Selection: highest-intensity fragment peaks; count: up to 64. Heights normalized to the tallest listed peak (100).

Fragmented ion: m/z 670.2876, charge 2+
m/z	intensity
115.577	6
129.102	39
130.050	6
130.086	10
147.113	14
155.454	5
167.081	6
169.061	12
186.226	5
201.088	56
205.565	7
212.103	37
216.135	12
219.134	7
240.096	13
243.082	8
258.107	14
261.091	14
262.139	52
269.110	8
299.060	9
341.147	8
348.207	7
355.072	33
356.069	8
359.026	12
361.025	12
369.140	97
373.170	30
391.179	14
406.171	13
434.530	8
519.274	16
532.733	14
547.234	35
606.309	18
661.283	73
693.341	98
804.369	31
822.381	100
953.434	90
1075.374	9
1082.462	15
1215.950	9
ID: EGAEMESSKEDK
Chance of being right: 99%
Modified residues: none | Molecular formula: C52H86N14O25S | Precursor mass error: -0.2 ppm | Cleavages seen: 9 of 11 | Protein: Nucleotide exchange factor SIL1 (SIL1, Q9H173) | Position in protein: 140-151 | Organism: Homo sapiens | Precursor neutral mass: 1338.561 Da | Order not shown by the fragments: E1-A3
Peak annotations:
822.381: y(7)
693.341: y(6)
369.140: b(4)-H2O
953.434: y(8)
661.283: precursor-H2O++
201.088: internal-AE
262.139: y(2)
129.102: y(1)-H2O
804.369: y(7)-H2O
373.170: y(3)-H2O
606.309: y(5)
519.274: y(4)
1082.462: y(9)
147.113: y(1)
532.733: y(9)-H2O++
261.091: internal-EM
391.179: y(3)
258.107: b(3)
240.096: b(3)-H2O
169.061: b(2)-H2O
216.135: internal-SK
130.086: y(1)-NH3
243.082: internal-EM-H2O

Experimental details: Sample from Homo sapiens. The protease used was trypsin. Method used for fragmentation: HCD.